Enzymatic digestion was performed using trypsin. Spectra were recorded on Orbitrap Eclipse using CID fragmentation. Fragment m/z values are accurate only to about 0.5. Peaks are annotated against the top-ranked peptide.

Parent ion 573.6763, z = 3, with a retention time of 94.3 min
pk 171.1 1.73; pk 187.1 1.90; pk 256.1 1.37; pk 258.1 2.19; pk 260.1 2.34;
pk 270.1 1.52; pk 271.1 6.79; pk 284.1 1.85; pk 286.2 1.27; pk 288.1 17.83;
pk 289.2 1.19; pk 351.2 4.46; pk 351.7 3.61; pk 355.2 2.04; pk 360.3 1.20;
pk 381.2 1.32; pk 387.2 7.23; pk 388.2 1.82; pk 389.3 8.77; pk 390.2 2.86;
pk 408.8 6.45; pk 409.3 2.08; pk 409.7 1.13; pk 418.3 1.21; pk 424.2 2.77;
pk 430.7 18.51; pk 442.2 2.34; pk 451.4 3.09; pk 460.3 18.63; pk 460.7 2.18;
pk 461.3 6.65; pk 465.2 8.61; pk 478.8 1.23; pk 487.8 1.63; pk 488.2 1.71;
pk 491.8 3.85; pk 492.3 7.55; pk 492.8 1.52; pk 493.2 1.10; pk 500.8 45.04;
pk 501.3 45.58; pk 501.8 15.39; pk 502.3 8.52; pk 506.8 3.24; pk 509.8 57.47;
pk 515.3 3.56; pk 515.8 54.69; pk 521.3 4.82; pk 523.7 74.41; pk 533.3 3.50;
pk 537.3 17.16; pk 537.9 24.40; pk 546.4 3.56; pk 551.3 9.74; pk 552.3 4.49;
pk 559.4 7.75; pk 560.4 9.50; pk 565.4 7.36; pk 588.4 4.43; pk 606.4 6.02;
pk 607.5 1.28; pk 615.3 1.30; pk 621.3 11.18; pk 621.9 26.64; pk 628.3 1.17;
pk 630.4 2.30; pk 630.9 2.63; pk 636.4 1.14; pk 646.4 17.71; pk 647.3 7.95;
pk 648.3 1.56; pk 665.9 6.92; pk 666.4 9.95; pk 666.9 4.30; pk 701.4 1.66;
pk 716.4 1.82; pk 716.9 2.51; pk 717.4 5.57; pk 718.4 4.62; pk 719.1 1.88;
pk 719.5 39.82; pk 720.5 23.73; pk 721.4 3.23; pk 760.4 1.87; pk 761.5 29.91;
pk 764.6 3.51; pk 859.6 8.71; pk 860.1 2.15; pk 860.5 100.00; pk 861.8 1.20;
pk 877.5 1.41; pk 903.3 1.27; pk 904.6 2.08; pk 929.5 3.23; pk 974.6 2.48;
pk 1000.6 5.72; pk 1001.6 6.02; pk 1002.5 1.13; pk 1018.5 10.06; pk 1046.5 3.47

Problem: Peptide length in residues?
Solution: Length: 13 residues.

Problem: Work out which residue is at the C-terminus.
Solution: Residue: arginine (R).

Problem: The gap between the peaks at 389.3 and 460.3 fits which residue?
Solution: They sit 71.0 apart, and that matches alanine (A) (residue mass 71.0).

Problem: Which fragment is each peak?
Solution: 500.8: y9(2+), 719.5: b4, 720.5: b4+i, 460.3: y4, 288.1: y2, 646.4: y6, 537.3: b7(2+), 621.3: b9-18(2+), 389.3: y3, 647.3: y6+i, 559.4: y5, 665.9: b10(2+), 606.4: b3, 1000.6: y9, 717.4: y7, 588.4: b3-18, 390.2: y3+i, 442.2: y4-18, 630.4: b9(2+), 607.5: b3+i

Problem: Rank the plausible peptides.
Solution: [TMTpro]-SITLPWASVATLR - 99%

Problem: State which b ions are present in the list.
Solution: b3, b4, b7, b9 and b10.